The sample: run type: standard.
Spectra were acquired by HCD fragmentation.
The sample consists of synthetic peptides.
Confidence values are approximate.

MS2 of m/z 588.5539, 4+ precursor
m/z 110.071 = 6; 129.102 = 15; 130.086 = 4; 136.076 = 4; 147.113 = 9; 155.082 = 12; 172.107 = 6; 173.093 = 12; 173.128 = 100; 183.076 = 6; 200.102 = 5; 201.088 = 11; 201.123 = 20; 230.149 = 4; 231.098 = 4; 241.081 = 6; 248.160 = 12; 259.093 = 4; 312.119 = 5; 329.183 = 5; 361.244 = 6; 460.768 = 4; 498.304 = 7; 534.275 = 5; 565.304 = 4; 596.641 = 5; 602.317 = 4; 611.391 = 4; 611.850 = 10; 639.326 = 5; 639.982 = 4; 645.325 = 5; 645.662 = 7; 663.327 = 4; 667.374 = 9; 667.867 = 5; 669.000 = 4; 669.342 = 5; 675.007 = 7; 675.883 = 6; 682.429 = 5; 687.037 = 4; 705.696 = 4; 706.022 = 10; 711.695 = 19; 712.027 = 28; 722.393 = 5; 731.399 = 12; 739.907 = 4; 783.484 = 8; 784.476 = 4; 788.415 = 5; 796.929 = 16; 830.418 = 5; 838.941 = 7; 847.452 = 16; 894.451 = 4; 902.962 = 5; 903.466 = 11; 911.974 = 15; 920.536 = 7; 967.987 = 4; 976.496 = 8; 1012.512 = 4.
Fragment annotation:
* 147.113 = y1 +K
* 248.160 = y2 +T
* 361.244 = y3 +L
* 498.304 = y4 +H
* 611.391 = y5 +L
* 682.429 = y6 +A
* 920.536 = y8 +HT
* 460.768 = y8^2+
* 611.850 = y11^2+ +SSK
* 675.883 = y12^2+ +Q
* 739.907 = y13^2+ +Q
* 796.929 = y14^2+ +N
* 847.452 = y15^2+ +T
* 565.304 = y15^3+
* 911.974 = y16^2+ +E
* 976.496 = y17^2+ +E
* 675.007 = y18^3+ +A
* 201.123 = b2 +SL
* 329.183 = b3 +Q
* 129.102 = y1-H2O
* 130.086 = y1-NH3
* 230.149 = y2-H2O
* 731.399 = y13-NH3^2+
* 788.415 = y14-NH3^2+
* 838.941 = y15-NH3^2+
* 902.962 = y16-H2O^2+
* 903.466 = y16-NH3^2+
* 967.987 = y17-NH3^2+
* 173.128 = a2
* 155.082 = int(TA-H2O)
* 172.107 = int(QA-CO)
* 173.093 = int(TA)
* 183.076 = int(AE-H2O)
* 200.102 = int(QA)
* 201.088 = int(AE)
* 231.098 = int(ET)
* 241.081 = int(EE-H2O)
* 259.093 = int(EE)
* 110.071 = H immonium
Peptide call: SLQAEETNQQSSKHTALHLTK
Confidence in the match: 99%
Elemental formula: C98H163N31O36; Monoisotopic mass: 2350.1877 Da; Mass error: -0.5 ppm; Intensity explained: 71%; Measured neutral mass: 2350.186 Da